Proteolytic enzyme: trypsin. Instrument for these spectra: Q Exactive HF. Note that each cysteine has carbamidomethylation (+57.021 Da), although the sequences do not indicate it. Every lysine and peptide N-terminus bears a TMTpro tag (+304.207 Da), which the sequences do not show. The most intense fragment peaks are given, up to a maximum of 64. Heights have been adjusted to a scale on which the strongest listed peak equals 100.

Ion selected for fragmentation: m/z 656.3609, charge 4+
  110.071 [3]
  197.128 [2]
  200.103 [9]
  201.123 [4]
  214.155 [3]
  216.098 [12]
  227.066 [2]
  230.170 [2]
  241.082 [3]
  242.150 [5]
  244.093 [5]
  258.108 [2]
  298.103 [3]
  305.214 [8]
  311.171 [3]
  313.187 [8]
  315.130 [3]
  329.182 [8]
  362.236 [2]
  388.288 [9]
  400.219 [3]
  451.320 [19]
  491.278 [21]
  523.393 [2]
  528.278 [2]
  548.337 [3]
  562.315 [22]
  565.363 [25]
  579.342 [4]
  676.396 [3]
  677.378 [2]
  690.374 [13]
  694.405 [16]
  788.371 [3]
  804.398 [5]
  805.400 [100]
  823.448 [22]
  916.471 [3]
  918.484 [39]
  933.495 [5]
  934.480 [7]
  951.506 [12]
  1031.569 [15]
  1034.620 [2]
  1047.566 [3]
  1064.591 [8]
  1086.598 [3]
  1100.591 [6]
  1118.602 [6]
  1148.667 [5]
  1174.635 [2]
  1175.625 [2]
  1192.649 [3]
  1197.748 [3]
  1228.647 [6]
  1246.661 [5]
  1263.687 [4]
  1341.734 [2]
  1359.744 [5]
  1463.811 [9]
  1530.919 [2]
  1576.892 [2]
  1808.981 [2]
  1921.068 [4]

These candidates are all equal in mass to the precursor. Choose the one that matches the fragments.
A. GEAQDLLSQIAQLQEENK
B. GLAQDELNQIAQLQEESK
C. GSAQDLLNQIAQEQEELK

A
Ion types: b and y; matched: 18 for A, 4 for B and 2 for C.

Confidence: 99%
Assigned peaks: 451.32 = y1, 565.36 = y2, 694.41 = y3, 823.45 = y4, 951.51 = y5, 1064.59 = y6, 1192.65 = y7, 1263.69 = y8, 362.24 = b1, 491.28 = b2, 562.32 = b3, 690.37 = b4, 805.40 = b5, 918.48 = b6, 1031.57 = b7, 1118.60 = b8, 1246.66 = b9, 1359.74 = b10, 548.34 = y2-NH3, 676.40 = y3-H2O, 677.38 = y3-NH3, 933.50 = y5-H2O, 934.48 = y5-NH3, 1047.57 = y6-NH3, 1174.64 = y7-H2O, 1175.63 = y7-NH3, 788.37 = b5-NH3, 1100.59 = b8-H2O, 1228.65 = b9-H2O, 1341.73 = b10-H2O, 200.10 = AQ internal, 201.12 = LS internal, 214.16 = QI-CO internal, 216.10 = SQ internal, 242.15 = QI internal, 244.09 = QD internal, 258.11 = QE internal, 311.17 = LSQ-H2O internal, 313.19 = QIA internal, 315.13 = AQD internal, 329.18 = LSQ internal, 400.22 = SQIA internal, 305.21 = tag ion